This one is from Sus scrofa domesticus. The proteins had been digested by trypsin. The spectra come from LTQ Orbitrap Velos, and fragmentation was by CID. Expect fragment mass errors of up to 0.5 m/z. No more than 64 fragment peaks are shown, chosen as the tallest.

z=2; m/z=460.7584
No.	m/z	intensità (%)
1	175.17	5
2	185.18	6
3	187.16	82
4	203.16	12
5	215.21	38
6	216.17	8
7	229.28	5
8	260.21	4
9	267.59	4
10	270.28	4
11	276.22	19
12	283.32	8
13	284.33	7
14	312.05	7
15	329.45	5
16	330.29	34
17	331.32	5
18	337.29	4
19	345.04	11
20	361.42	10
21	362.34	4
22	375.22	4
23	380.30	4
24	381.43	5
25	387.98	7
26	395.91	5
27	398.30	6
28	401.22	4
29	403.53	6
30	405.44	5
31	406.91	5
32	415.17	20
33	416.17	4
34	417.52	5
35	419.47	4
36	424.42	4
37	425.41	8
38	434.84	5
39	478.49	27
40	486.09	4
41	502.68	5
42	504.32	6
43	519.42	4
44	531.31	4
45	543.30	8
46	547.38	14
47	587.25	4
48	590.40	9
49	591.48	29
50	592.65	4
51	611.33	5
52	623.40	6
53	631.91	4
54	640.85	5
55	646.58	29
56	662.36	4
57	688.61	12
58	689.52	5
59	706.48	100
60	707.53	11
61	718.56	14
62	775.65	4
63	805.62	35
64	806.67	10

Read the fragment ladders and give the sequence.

The precursor at m/z 460.7584, charge 2+, has a neutral mass of 919.502 Da.

Series: y; read from: C-terminus; start: water plus a proton (19.018):
y2 203.16: +184.14 = a gap, perhaps A + L/I, or P + S
y3 331.32: +128.16 = K/Q
y4 478.49: +147.17 = F
y5 591.48: +112.99 = L/I
y6 706.48: +115.00 = D
From the last y ion up to MH+: 214.03 = a gap, perhaps D + V, or L/I + T

Start at 1.007 (a proton) and follow the b series from the N-terminus:
b2 215.21: +214.20 = a gap, perhaps D + V, or L/I + T
b3 330.29: +115.08 = D
b5 590.40: +260.11 = a gap, perhaps E + M, or F + L/I, or L/I + M(+15.99), or P + Y
b6 718.56: +128.16 = K/Q
b7 805.62: +87.06 = S
Taking water and the last b ion from MH+ leaves 96.88 = P

Sequence with mass gaps: {214.20}DLF(K/Q)SP. Leu and Ile weigh the same, so both are written L.

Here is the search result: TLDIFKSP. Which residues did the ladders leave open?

214.20 = TL (calculated 214.132)
Its calculated mass is 919.501 Da, and the precursor gives 919.502.

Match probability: 0.99
Peak annotations: 185.18 y2-H2O; 187.16 a2; 203.16 y2; 215.21 b2; 330.29 b3; 331.32 y3; 345.04 y6-H2O²⁺; 425.41 b4-H2O; 478.49 y4; 590.40 b5; 591.48 y5; 592.65 y5 13C; 706.48 y6; 707.53 y6 13C; 718.56 b6; 805.62 b7; 806.67 b7 13C